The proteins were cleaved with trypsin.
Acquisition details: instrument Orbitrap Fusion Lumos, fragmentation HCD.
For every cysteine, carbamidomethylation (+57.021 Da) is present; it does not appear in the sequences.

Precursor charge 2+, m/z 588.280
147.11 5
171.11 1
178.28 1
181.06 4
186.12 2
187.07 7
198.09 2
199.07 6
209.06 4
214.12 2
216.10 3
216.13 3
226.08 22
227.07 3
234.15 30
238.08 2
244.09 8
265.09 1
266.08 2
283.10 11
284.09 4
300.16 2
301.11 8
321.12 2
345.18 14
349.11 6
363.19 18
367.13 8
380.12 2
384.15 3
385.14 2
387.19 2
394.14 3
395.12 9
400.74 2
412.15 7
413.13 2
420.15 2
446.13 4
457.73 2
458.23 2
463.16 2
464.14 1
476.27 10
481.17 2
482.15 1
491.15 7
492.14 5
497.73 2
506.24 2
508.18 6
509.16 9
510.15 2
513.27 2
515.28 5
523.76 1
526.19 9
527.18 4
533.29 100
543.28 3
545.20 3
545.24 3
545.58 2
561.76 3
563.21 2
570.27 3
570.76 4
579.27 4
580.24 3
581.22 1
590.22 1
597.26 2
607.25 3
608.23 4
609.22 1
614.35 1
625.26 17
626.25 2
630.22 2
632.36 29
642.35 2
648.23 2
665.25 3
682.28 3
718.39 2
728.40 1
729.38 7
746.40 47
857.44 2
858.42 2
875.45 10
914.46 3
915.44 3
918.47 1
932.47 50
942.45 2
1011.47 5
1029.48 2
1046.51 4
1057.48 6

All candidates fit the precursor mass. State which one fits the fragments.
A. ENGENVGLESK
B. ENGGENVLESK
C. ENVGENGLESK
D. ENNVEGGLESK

A
A count of matched b and y ions gives 13 for A, 10 for B, 9 for C and 9 for D.

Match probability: 99%
Fragment assignments: y1 147.11 | y2 234.15 | y3 363.19 | y4 476.27 | y5 533.29 | y6 632.36 | y7 746.40 | y8 875.45 | y9 932.47 | y10 1046.51 | y10 2+ 523.76 | b2 244.09 | b3 301.11 | y2-H2O 216.13 | y3-H2O 345.18 | y5-H2O 515.28 | y6-H2O 614.35 | y7-H2O 728.40 | y7-NH3 729.38 | y8-H2O 857.44 | y8-NH3 858.42 | y9-H2O 914.46 | y9-NH3 915.44 | y9-H2O 2+ 457.73 | y9-NH3 2+ 458.23 | y10-NH3 1029.48 | b2-H2O 226.08 | b2-NH3 227.07 | b3-H2O 283.10 | b3-NH3 284.09 | b4-H2O 412.15 | b4-NH3 413.13 | b5-H2O 526.19 | b5-NH3 527.18 | b6-H2O 625.26 | b6-NH3 626.25 | b7-H2O 682.28 | a2 216.10 | parent-H2O 2+ 579.27 | internal GL 171.11 | internal NV-CO 186.12 | internal GE 187.07 | internal NV 214.12 | internal GLE 300.16 | internal GLES 387.19